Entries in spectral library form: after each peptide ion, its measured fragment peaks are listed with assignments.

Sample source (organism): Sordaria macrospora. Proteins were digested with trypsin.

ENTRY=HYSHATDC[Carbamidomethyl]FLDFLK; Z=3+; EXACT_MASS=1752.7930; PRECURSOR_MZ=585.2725
|mass|INTENSITY [%]|annotation|
|---|---|---|
|121.083|6||
|126.471|4||
|126.486|6||
|127.087|5||
|129.102|61|y1-H2O+|
|130.086|62|y1-NH3+|
|133.043|18|imm(C(cam))|
|133.061|7||
|136.076|16|imm(Y)|
|138.066|5||
|147.113|80|y1+|
|155.081|7|internal-AT-H2O|
|156.833|3||
|173.093|5|internal-AT|
|175.042|4||
|175.119|7||
|185.165|4||
|187.144|4||
|207.109|4||
|209.103|6|internal-HA|
|219.147|4||
|225.098|17|internal-SH|
|226.118|7||
|229.116|4|internal-LD|
|233.164|34|internal-FL-CO|
|235.107|6||
|242.188|6|y2-H2O+|
|249.117|86||
|260.197|33|y2+|
|261.160|15|internal-FL|
|263.114|84|b4++|
|273.135|28|a2+|
|276.065|11|internal-DC[Carbamidomethyl]|
|280.110|8|internal-C[Carbamidomethyl]F-CO|
|284.634|6||
|298.633|33|b5++|
|301.129|47|b2+|
|301.788|6||
|301.832|33||
|308.106|8|internal-C[Carbamidomethyl]F|
|340.146|18|b6-H2O++|
|349.157|23|b6++|
|352.138|6||
|370.151|14|b3-H2O+|
|376.189|36|internal-FLD|
|377.111|4|internal-TDC[Carbamidomethyl]|
|388.162|29|b3+|
|397.662|13|b7-H2O++|
|406.670|30|b7++|
|407.266|50|y3+|
|416.154|23||
|423.132|7|internal-DC[Carbamidomethyl]F|
|436.750|6||
|441.181|18||
|459.199|5|internal-YSHA|
|471.734|5|y7++|
|472.684|17||
|477.679|5|b8-H2O++|
|497.223|21|a4+|
|500.716|6||
|507.208|24|b4-H2O+|
|512.209|4||
|514.715|7||
|522.293|36|y4+|
|525.220|56|b4+|
|536.217|22|internal-DC[Carbamidomethyl]FL|
|546.219|23||
|551.227|7||
|560.219|25|b9++|
|568.260|8|a5+|
|587.354|6||
|596.255|23|b5+|
|616.760|6|b10++|
|635.380|46|y5+|
|651.243|5||
|665.264|26|b11-H2O++|
|674.278|65|b11++|
|683.827|5|y11++|
|697.301|8|b6+|
|752.292|5||
|782.445|42|y6+|
|794.312|6|b7-H2O+|
|812.330|27|b7+|
|813.485|5||
|909.472|9||
|942.476|51|y7+|
|972.017|5||
|972.353|100|b8+|
|1047.406|6||
|1057.497|43|y8+|
|1058.484|8||
|1119.440|7|b9+|
|1158.546|53|y9+|
|1210.474|10||
|1229.574|26|y10+|
|1329.500|7||
|1347.535|33|b11+|
|1357.599|7||
|1387.122|6||
|1616.485|6||
Match confidence: 99%

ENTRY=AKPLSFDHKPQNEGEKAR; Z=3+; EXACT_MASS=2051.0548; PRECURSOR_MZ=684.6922
|mass|INTENSITY [%]|annotation|
|---|---|---|
|149.144|1||
|155.118|2||
|175.119|3|y1+|
|183.149|23||
|198.388|3||
|200.140|14|b2+|
|209.139|17||
|211.143|13||
|237.134|20||
|266.161|8||
|298.176|3|internal-PLS|
|332.207|3||
|359.031|3||
|360.025|1||
|367.233|3||
|374.251|3|y3+|
|381.187|2|internal-DHK|
|430.086|3||
|487.195|3|internal-SFDH|
|514.760|5|y9++|
|515.262|8||
|548.605|10||
|560.272|11|internal-PLSFD|
|579.304|2||
|586.300|3||
|612.643|7||
|615.289|8||
|618.312|12|y16+++|
|618.648|77||
|647.331|5|y11++|
|647.836|20||
|661.343|4||
|697.323|8||
|704.856|3|y12++|
|705.345|2||
|728.373|3||
|778.879|7||
|796.415|3||
|803.394|7|y7+|
|813.877|2||
|821.909|15|y14++|
|822.403|40||
|825.431|15||
|826.423|12||
|878.937|12||
|926.971|30|y16++|
|927.470|92||
|1019.545|4||
|1028.513|100|y9+|
|1109.173|2||
|1131.628|4||
|1132.637|35||
|1156.587|11||
|1231.716|4||
|1293.639|4||
|1294.655|5||
|1616.502|3||
|1834.906|20|y16-H2O+|
Match confidence: 99%

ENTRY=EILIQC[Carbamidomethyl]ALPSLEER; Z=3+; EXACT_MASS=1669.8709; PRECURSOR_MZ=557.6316
|mass|INTENSITY [%]|annotation|
|---|---|---|
|115.085|8||
|116.017|2||
|120.081|2||
|126.453|2||
|126.471|3||
|129.066|2||
|129.102|4||
|131.069|5||
|133.043|4|imm(C(cam))|
|136.076|4||
|141.101|2||
|147.113|4||
|157.133|3||
|158.092|2|y1-NH3+|
|169.097|5||
|175.119|16|y1+|
|185.092|7||
|185.129|2||
|187.086|5||
|196.521|2||
|196.543|4||
|197.128|5||
|198.087|3||
|199.181|3||
|215.139|13|a2+|
|225.123|3|b2-H2O+|
|227.175|1||
|232.075|2||
|234.144|7||
|242.150|3||
|243.134|8|b2+|
|256.128|2||
|259.074|3||
|259.122|20||
|270.124|2||
|272.068|2||
|283.141|2||
|287.132|2|y2-NH3+|
|288.203|7||
|289.096|3||
|298.117|3||
|304.162|10|y2+|
|313.186|4||
|317.175|19||
|338.207|5|b3-H2O+|
|343.108|4||
|345.158|2|internal-C[Carbamidomethyl]AL|
|347.226|1||
|356.219|7|b3+|
|360.135|5|internal-QC[Carbamidomethyl]A|
|365.222|6||
|365.686|3|y6++|
|365.730|7||
|366.188|3||
|395.240|8||
|402.643|2||
|417.164|3||
|423.295|3||
|433.206|3|y3+|
|441.194|3||
|445.152|5||
|448.278|12||
|451.229|20||
|451.291|10|b4-H2O+|
|469.306|3|b4+|
|473.221|2|internal-IQC[Carbamidomethyl]A|
|474.201|2||
|482.206|3||
|496.275|3||
|523.041|1||
|531.286|3||
|546.287|10|y4+|
|549.283|3||
|561.356|4||
|579.344|3|b5-H2O+|
|632.392|5||
|633.307|17||
|633.423|2||
|634.328|10||
|644.373|2||
|666.386|2||
|688.790|2||
|712.350|4|y6-H2O+|
|715.335|4||
|729.449|8||
|730.364|100|y6+|
|731.377|68||
|740.378|2|b6-NH3+|
|757.392|3|b6+|
|817.489|3||
|827.377|3||
|828.399|2||
|829.431|3||
|832.457|4||
|843.448|4|y7+|
|889.469|61||
|967.517|9||
|1000.495|8||
|1017.525|14||
|1075.520|2||
Match confidence: 99%